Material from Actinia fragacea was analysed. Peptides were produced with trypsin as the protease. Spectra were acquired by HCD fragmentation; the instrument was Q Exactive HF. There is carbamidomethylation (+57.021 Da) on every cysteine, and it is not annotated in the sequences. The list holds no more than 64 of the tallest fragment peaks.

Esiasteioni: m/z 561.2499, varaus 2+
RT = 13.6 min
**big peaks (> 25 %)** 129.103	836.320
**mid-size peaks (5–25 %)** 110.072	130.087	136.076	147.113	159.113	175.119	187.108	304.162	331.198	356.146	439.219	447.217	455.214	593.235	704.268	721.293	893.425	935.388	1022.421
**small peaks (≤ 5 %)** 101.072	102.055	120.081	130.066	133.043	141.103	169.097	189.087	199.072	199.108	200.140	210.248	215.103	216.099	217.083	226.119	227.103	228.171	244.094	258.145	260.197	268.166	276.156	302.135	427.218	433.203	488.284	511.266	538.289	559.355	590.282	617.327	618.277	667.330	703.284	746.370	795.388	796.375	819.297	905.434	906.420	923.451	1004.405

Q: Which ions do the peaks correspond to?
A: 175.119 y1+; 304.162 y2+; 433.203 y3+; 593.235 y4+; 721.293 y5+; 836.320 y6+; 935.388 y7+; 1022.421 y8+; 187.108 b2+; 703.284 y5-H2O+; 704.268 y5-NH3+; 819.297 y6-NH3+; 1004.405 y8-H2O+; 169.097 b2-H2O+; 268.166 b3-H2O+; 159.113 a2+; 302.135 internal-SVD; 101.072 immonium Q; 102.055 immonium E; 133.043 immonium C(cam)

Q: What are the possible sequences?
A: VSVDQCEER
How sure: 99%
Next best: none found

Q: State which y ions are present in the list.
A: y1, y2, y3, y4, y5, y6, y7 and y8.

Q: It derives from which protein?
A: mRNA (guanine-N(7))-methyltransferase (LOC116289651, A0A6P8HIP5, Actinia tenebrosa), residues 160 to 168.

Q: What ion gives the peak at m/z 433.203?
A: m/z 433.203 is labelled y3+, which refers to the last 3 residues (EER), charge 1+.